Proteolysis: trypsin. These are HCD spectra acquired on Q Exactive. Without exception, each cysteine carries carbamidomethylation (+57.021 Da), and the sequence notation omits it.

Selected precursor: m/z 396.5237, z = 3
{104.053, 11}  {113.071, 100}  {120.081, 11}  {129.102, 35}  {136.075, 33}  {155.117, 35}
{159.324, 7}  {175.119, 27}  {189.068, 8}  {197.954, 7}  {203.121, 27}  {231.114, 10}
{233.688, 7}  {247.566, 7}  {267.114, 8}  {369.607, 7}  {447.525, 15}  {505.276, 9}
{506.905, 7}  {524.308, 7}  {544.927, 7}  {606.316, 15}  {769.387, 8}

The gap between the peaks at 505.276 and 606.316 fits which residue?
Here the gap is 101.040, a match for threonine (T) with its residue mass of 101.048.

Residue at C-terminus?
Arginine [R].

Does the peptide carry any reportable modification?
No.

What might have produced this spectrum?
GMVMYTSKDR (99%)

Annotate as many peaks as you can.
175.119 → y1
505.276 → y4
606.316 → y5
769.387 → y6
189.068 → b2
104.053 → Imm-M
136.075 → Imm-Y

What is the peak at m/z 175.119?
m/z 175.119: y1, the last residue (R), charge 1+.

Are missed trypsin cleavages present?
Yes; the enzyme missed 1, after K8.